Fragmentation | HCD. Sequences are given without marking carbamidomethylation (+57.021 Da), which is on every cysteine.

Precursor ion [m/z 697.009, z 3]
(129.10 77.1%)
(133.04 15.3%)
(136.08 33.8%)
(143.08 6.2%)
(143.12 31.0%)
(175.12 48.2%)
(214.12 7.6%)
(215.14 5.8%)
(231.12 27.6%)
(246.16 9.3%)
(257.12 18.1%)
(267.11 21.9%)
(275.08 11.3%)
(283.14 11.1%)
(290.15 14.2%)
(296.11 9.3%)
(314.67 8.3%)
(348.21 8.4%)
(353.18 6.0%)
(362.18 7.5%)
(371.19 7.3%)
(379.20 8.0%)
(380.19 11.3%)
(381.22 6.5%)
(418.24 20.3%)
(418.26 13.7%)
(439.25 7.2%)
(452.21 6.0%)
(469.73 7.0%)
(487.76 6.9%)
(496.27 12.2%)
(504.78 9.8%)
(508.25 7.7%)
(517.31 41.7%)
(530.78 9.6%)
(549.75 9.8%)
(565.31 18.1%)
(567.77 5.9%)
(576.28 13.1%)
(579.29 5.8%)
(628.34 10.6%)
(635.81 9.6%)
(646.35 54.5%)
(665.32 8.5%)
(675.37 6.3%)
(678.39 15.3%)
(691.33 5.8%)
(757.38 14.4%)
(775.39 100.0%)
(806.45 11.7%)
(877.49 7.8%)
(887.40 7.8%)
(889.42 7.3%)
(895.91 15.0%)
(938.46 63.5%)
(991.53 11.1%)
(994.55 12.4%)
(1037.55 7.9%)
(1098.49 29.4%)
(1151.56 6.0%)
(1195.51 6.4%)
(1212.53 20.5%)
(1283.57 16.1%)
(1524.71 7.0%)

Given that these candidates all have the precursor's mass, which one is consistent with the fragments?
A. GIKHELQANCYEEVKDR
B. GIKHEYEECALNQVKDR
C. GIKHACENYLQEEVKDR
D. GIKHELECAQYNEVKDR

A - GIKHELQANCYEEVKDR. How many b and y ions match? 23 for A, 7 for B, 7 for C and 10 for D.

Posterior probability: 0.99
What each peak is: y6 = 775.39 | y7 = 938.46 | y5 = 646.35 | y1 = 175.12 | y4 = 517.31 | imm Y = 136.08 | a2 = 143.12 | y8 = 1098.49 | int. HE = 267.11 | y9 = 1212.53 | y3 = 418.24 | b5 = 565.31 | y10 = 1283.57 | b6 = 678.39 | imm C(cam) = 133.04 | y14²⁺ = 895.91 | y6-H2O = 757.38 | y2 = 290.15 | b4-H2O = 418.26 | b10²⁺ = 576.28 | b9²⁺ = 496.27 | b7 = 806.45 | int. HEL = 380.19 | int. NC = 275.08 | b9 = 991.53 | y5-H2O = 628.34 | y8²⁺ = 549.75 | y5-H2O²⁺ = 314.67 | y6-H2O²⁺ = 379.20 | y14-NH3²⁺ = 887.40 | b8 = 877.49 | int. HELQ = 508.25 | int. HEL-H2O = 362.18 | int. ELQ = 371.19 | b8²⁺ = 439.25 | y12 = 1524.71 | y7²⁺ = 469.73 | b9-NH3²⁺ = 487.76 | y9-NH3 = 1195.51 | int. ELQ-H2O = 353.18 | b10 = 1151.56 | b10-NH3²⁺ = 567.77 | precursor-NH3³⁺ = 691.33